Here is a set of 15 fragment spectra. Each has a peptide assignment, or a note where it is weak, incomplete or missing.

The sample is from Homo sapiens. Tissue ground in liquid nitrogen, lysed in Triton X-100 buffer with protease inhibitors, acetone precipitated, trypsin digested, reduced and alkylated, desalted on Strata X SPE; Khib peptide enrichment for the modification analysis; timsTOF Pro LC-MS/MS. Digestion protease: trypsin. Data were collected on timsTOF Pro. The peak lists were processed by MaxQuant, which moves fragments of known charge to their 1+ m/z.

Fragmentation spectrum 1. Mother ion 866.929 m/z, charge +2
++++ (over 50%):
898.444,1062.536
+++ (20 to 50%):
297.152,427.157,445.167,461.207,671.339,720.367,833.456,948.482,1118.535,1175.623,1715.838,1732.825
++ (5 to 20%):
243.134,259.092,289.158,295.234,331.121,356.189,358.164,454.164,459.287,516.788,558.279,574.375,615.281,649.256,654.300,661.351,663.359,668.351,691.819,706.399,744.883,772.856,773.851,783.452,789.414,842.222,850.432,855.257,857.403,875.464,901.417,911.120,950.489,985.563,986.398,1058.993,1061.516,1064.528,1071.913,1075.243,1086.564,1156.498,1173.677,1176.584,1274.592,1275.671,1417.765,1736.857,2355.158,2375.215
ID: NNSELLNN[+0.9840]LGNFINR [0.90]
Backbone bonds with an ion: 9 of 14
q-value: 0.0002
Taxon: Homo sapiens
What each peak is: 289.16 (y2), 427.16 (b4-H2O), 445.17 (b4), 654.30 (b6-NH3), 663.36 (y5), 671.34 (b6), 720.37 (y6), 833.46 (y7), 948.48 (y8), 1062.54 (y9), 1175.62 (y10), 1417.77 (y12)

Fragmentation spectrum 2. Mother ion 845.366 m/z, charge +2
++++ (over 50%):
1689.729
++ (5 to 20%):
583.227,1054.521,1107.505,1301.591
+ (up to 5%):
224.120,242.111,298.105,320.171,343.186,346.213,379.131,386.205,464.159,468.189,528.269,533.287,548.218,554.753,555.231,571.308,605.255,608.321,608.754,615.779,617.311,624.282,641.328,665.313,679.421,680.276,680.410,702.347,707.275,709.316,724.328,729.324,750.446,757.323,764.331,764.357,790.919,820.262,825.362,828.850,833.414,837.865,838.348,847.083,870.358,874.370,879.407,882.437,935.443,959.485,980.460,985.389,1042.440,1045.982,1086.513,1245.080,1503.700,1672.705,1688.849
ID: WSDGHPMQFENWR [0.40]
What each peak is: 343.19 (y2-H2O), 555.23 (a5), 583.23 (b5), 680.28 (b6), 879.41 (y6), 1107.51 (y8), 1301.59 (y10), 1689.73 (p)

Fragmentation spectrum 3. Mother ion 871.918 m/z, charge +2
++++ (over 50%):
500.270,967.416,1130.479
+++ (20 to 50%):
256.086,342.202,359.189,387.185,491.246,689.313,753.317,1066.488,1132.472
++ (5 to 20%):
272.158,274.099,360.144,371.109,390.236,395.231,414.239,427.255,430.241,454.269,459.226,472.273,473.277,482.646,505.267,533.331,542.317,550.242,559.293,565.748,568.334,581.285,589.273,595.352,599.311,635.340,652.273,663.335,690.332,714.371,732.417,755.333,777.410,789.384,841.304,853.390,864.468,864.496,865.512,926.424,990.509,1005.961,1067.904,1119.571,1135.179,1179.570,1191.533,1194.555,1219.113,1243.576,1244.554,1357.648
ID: ASDLLLYDVTENSM[+15.9949]R [0.99]
Backbone bonds with an ion: 7 of 14
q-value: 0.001
Taxon: Homo sapiens
What each peak is: 274.10 (b3), 342.20 (internal-DLL), 387.19 (b4), 390.24 (internal-LLY), 472.27 (a5), 491.25 (internal-LYDV), 500.27 (b5), 505.27 (internal-LLYD), 565.75 (y9^2+), 595.35 (b6-H2O), 652.27 (y5), 753.32 (y6), 967.42 (y8), 990.51 (b9), 1130.48 (y9), 1179.57 (y10-CH4SO), 1243.58 (y10)

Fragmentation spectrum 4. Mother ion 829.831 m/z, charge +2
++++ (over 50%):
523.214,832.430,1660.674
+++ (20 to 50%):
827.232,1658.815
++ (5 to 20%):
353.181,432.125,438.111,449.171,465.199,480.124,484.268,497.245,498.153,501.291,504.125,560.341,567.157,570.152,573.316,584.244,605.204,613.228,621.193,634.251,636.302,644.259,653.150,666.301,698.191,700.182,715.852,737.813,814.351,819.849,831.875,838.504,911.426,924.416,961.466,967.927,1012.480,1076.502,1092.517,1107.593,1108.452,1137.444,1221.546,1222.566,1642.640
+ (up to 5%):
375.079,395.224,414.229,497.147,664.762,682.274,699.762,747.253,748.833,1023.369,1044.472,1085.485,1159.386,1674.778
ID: C[+119.0041]SQEMEPVITC[+57.0215]DK [0.85]
Backbone bonds with an ion: 6 of 12
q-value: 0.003
Taxon: Homo sapiens
What each peak is: 438.11 (b3), 523.21 (y4), 567.16 (b4), 636.30 (y5), 666.30 (y11-H2O^2+), 698.19 (b5), 827.23 (b6), 832.43 (y7), 961.47 (y8), 1023.37 (b8), 1092.52 (y9), 1221.55 (y10)

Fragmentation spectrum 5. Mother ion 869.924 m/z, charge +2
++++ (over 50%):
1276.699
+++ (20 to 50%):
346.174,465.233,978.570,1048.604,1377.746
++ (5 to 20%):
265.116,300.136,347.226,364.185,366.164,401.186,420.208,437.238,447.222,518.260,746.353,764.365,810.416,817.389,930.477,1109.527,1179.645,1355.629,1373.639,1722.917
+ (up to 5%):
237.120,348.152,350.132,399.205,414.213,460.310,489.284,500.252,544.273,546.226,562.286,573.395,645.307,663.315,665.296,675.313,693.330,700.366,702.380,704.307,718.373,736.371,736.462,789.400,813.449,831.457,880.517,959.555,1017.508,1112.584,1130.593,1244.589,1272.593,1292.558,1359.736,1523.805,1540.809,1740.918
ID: YLHPEGLPSDYTISF [0.75]
What each peak is: 414.21 (b3), 810.42 (b7), 1109.53 (b10), 1244.59 (a11), 1272.59 (b11), 1355.63 (b12-H2O), 1373.64 (b12)

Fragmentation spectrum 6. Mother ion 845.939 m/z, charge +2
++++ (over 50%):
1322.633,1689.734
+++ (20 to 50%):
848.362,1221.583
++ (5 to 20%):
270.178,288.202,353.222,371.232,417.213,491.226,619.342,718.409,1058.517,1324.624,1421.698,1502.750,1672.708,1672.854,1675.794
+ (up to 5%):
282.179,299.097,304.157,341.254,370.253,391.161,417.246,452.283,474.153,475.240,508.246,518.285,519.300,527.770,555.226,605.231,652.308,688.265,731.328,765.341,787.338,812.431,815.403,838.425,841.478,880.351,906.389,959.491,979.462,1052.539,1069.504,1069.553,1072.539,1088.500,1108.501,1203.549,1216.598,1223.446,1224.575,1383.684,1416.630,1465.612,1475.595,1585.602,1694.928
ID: VAVVTYN[-17.0265]NEVTTEIR [0.35]; else VAVVTYNN[-17.0265]EVTTEIR [0.35]
What each peak is, taking the likeliest candidate: 270.18 (b3), 288.20 (y2), 371.23 (internal-AVVT), 417.25 (y3), 452.28 (b5-H2O), 518.29 (y4), 619.34 (y5), 718.41 (y6), 1058.52 (y9), 1072.54 (b10), 1203.55 (y10-H2O), 1221.58 (y10), 1322.63 (y11), 1421.70 (y12), 1502.75 (y13-H2O)

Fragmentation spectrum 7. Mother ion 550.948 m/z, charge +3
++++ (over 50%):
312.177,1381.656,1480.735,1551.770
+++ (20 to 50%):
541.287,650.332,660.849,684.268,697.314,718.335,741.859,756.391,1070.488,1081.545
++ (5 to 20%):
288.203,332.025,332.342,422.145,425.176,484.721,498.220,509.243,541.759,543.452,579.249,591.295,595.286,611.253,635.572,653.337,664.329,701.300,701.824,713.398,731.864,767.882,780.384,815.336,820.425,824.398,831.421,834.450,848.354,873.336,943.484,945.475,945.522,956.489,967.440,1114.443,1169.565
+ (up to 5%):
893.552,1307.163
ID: VAVNDAHLLQYN[+0.9840]HR [0.90]
Backbone bonds with an ion: 7 of 13
Taxon: Homo sapiens
What each peak is: 312.18 (y2), 541.29 (y8^2+), 701.30 (y5-NH3), 718.34 (y5), 731.86 (y12-H2O^2+), 767.88 (y13-NH3^2+), 820.43 (b8), 831.42 (y6), 1081.55 (y8), 1381.66 (y11), 1480.74 (y12), 1551.77 (y13)

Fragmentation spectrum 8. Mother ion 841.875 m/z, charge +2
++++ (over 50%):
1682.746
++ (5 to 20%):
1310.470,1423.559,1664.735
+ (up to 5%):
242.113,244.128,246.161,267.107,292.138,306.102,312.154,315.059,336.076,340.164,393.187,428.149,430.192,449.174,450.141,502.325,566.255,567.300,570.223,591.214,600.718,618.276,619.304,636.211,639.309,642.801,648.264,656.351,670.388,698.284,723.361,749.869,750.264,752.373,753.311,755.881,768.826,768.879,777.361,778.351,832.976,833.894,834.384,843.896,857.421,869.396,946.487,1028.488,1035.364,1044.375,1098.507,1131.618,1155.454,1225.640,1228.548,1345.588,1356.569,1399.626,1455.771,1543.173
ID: EHAVEGDC[+57.0215]DFQLLK + a sodium ion in place of a proton (+21.982 Da) (site open) [0.90]
Taxon: Homo sapiens
What each peak is: 267.11 (b2), 566.26 (b5), 768.83 (b13^2+), 777.36 (y13^2+), 1035.36 (b9), 1228.55 (y10-H2O), 1310.47 (b11), 1345.59 (y11), 1399.63 (y12-NH3), 1423.56 (b12), 1682.75 (p)

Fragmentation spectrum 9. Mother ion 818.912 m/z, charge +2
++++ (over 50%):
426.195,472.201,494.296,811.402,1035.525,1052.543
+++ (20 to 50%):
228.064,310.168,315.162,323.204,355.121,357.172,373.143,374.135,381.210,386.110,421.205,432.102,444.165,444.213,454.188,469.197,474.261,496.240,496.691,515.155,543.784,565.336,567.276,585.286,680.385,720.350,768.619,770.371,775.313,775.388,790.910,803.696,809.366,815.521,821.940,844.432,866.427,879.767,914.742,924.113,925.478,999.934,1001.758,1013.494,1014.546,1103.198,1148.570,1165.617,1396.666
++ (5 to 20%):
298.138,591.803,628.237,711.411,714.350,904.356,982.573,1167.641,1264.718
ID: EDQVIQLMN[+0.9840]AIFSK [0.90]
Backbone bonds with an ion: 7 of 13
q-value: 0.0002
Taxon: Homo sapiens
What each peak is: 355.12 (b3-H2O), 381.21 (y3), 454.19 (b4-H2O), 472.20 (b4), 494.30 (y4), 565.34 (y5), 567.28 (b5-H2O), 585.29 (b5), 811.40 (y7), 1035.53 (y9-NH3), 1052.54 (y9), 1165.62 (y10), 1264.72 (y11)

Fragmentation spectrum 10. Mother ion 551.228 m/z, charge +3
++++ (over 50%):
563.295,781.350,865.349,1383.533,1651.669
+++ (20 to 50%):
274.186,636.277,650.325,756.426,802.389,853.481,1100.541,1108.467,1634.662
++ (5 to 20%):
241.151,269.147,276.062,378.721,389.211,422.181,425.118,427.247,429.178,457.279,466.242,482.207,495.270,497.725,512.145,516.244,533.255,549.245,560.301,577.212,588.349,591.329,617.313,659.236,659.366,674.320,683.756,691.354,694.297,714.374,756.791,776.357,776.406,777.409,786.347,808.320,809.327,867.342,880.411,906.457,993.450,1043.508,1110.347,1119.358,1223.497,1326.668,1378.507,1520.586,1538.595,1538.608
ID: [+26.0157]-IEC[+57.0215]DDKGDGSC[+57.0215]DVR [0.85]
Backbone bonds with an ion: 11 of 13
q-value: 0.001
What each peak is: 241.15 (a2), 269.15 (b2), 274.19 (y2), 389.21 (y3), 429.18 (b3), 549.25 (y4), 636.28 (y5), 659.24 (b5), 683.76 (y12-NH3^2+), 756.79 (y13^2+), 808.32 (y7), 865.35 (y8), 993.45 (y9), 1108.47 (y10), 1223.50 (y11), 1378.51 (b12), 1383.53 (y12), 1651.67 (p)

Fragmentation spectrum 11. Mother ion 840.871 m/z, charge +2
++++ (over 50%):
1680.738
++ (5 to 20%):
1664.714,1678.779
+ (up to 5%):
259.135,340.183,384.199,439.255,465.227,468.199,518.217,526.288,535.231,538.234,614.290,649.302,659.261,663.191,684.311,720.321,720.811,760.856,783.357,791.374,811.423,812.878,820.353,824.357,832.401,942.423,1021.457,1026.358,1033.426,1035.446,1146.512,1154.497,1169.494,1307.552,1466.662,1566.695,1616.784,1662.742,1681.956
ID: HVDC[+57.0215]FTC[+57.0215]IIC[+57.0215]NNK [0.65]
What each peak is: 535.23 (y4), 659.26 (b5), 1033.43 (b8), 1146.51 (b9), 1680.74 (p)

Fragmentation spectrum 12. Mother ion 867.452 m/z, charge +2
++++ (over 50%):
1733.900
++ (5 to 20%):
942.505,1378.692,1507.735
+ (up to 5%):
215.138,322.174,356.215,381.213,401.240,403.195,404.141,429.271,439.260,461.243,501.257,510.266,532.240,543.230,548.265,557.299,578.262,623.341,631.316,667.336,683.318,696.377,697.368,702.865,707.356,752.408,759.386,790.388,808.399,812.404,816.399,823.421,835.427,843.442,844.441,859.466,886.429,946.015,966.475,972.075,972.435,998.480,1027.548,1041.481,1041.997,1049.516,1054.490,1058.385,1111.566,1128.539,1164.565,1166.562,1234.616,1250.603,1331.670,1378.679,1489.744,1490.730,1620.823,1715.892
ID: LLETIDQLYLEYAK and a sodium ion in place of a proton (+21.982 Da), position not fixed by the fragments [0.90]
Taxon: Homo sapiens
What each peak is: 356.22 (b3), 381.21 (y3), 439.26 (b4-H2O), 510.27 (y4), 623.34 (y5), 707.36 (b6), 835.43 (b7), 1027.55 (y8), 1111.57 (b9), 1164.57 (y9), 1378.69 (y11), 1489.74 (y12-H2O), 1490.73 (y12-NH3), 1507.74 (y12), 1620.82 (y13), 1733.90 (p)

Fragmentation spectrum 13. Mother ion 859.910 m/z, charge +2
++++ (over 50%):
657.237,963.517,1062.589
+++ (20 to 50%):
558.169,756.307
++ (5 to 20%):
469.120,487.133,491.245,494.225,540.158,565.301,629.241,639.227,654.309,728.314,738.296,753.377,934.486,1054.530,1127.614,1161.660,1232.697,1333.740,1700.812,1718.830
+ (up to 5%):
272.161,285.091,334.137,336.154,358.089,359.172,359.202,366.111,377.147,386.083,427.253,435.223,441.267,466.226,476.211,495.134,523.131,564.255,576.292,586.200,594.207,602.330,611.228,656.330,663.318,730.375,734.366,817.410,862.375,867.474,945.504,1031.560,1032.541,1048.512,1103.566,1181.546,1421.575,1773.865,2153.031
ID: C[+119.0041]YTAVVPLVYGGETK [0.85]
Backbone bonds with an ion: 8 of 14
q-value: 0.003
Taxon: Homo sapiens
What each peak is: 272.16 (internal-TAV), 336.15 (internal-YTA), 358.09 (a2), 386.08 (b2), 435.22 (internal-YTAV), 469.12 (b3-H2O), 487.13 (b3), 491.25 (y5), 540.16 (b4-H2O), 558.17 (b4), 629.24 (a5), 639.23 (b5-H2O), 654.31 (y6), 657.24 (b5), 728.31 (a6), 738.30 (b6-H2O), 753.38 (y7), 756.31 (b6), 945.50 (y9-H2O), 963.52 (y9), 1062.59 (y10), 1161.66 (y11), 1232.70 (y12), 1333.74 (y13)

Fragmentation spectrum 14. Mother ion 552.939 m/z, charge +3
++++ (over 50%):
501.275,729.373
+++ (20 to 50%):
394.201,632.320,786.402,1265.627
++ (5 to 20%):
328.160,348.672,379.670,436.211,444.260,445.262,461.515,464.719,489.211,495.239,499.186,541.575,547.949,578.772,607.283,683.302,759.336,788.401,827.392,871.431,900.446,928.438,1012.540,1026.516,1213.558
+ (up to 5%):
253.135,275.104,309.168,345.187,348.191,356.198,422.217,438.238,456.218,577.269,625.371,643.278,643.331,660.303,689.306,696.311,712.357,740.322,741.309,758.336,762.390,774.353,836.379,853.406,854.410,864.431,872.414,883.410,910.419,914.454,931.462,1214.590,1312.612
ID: GP[+15.9949]KGETGDLGPMGVP[+15.9949]GR [0.70]
What each peak is: 328.16 (y3-NH3), 345.19 (y3), 356.20 (b4), 379.67 (b8^2+), 436.21 (b9^2+), 444.26 (y4), 456.22 (b10-NH3^2+), 464.72 (b10^2+), 501.28 (y5), 578.77 (b12^2+), 607.28 (b13^2+), 632.32 (y6), 712.36 (y7-NH3), 729.37 (y7), 740.32 (b8-H2O), 741.31 (b8-NH3), 758.34 (b8), 786.40 (y8), 853.41 (b9-H2O), 854.41 (b9-H2O iso1), 871.43 (b9), 900.45 (a10), 910.42 (b10-H2O), 928.44 (b10), 1213.56 (b13), 1312.61 (b14)

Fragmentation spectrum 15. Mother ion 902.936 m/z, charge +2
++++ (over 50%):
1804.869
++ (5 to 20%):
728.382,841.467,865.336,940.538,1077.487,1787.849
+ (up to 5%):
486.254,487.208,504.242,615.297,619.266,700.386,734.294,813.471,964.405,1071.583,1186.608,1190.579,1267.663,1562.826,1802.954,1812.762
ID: KLEDEILVMDDQNN[+0.9840]K [0.55]; else KLEDEILVMDDQN[+0.9840]NK [0.30]; else KLEDEILVMDDQ[+0.9840]NNK [0.15]
Taxon: Homo sapiens
What each peak is, taking the likeliest candidate: 486.25 (b4), 487.21 (y4-NH3), 504.24 (y4), 615.30 (b5), 619.27 (y5), 700.39 (a6), 728.38 (b6), 734.29 (y6), 813.47 (a7), 841.47 (b7), 865.34 (y7), 940.54 (b8), 964.41 (y8), 1071.58 (b9), 1077.49 (y9), 1186.61 (b10), 1190.58 (y10), 1804.87 (p)